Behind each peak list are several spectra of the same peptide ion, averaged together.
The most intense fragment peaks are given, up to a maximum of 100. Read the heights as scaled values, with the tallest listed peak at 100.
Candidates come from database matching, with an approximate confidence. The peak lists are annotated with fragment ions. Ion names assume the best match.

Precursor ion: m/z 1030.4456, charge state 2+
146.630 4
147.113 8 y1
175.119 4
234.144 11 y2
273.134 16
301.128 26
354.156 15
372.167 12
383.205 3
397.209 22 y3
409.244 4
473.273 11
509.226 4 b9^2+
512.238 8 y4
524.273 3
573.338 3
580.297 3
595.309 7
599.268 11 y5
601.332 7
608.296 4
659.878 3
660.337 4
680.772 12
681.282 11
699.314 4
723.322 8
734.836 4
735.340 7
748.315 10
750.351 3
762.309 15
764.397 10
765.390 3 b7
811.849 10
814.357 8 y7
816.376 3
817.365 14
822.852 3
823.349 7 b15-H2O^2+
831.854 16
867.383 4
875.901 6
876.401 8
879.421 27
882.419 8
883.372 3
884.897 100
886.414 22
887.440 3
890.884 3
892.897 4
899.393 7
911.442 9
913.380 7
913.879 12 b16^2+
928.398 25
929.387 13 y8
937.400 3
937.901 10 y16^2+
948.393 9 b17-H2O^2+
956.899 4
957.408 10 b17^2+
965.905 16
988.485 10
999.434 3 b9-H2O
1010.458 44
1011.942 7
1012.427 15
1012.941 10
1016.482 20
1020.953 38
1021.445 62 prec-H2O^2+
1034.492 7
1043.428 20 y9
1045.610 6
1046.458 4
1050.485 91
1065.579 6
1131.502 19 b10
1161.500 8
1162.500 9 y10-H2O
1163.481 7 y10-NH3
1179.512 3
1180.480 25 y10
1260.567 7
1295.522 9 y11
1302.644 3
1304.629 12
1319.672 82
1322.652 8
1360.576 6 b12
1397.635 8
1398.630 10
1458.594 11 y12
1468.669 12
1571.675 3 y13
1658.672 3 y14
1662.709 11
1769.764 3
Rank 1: KGN[Deamidated]TSLYDHNN[Deamidated]NTSDYSK (moderate); KGN[Deamidated]TSLYDHN[Deamidated]NNTSDYSK (very weak); KGN[Deamidated]TSLYDHNNN[Deamidated]TSDYSK (very weak)
The fragments leave the site open.
From protein: Protease 7 (ompT, P09169)
Position in protein: 280-297

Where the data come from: Organism of origin: Escherichia coli. Fragmentation type: HCD.